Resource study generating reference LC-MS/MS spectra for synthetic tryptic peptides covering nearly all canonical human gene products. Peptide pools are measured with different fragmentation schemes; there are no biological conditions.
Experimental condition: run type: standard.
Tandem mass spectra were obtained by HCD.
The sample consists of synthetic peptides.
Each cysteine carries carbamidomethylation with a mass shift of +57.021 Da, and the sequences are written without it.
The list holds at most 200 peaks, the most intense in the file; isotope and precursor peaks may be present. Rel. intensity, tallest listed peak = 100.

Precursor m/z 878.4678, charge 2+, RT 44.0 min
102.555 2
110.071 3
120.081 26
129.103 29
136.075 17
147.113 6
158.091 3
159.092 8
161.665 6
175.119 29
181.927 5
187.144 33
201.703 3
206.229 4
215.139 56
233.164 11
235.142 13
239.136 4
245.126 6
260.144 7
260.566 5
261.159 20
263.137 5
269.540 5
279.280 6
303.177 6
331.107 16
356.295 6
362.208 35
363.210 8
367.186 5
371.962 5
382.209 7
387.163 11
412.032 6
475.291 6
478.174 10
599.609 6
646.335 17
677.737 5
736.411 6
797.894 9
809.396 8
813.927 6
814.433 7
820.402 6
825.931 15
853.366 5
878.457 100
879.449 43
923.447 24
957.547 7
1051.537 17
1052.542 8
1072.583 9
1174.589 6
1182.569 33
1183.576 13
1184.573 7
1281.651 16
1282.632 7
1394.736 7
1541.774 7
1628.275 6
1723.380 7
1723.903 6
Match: TLFLVMKNYPCTLR 99%
Modifications: only the fixed ones
Formula: C80H130N20O20S2
Precursor mass error: -0.1 ppm
Explained intensity: 47%
Bonds covered: 9 of 13
Precursor neutral mass: 1754.921 Da
Stretches of unproven order: T1-L2, P10-L13
Assignments:
y1 175.119
y5 646.335
y6 809.396
y7 923.447
y8 1051.537
y9 1182.569
y10 1281.651
y11 1394.736
b2 215.139
b3 362.208
b4 475.291
y1-NH3 158.091
a2 187.144
internal LF-CO 233.164
internal MK 260.144
internal LF 261.159
imm(F) 120.081
imm(Y) 136.075
b3 13C 363.210
y8 13C 1052.542
y9 13C 1183.576
y9 13C2 1184.573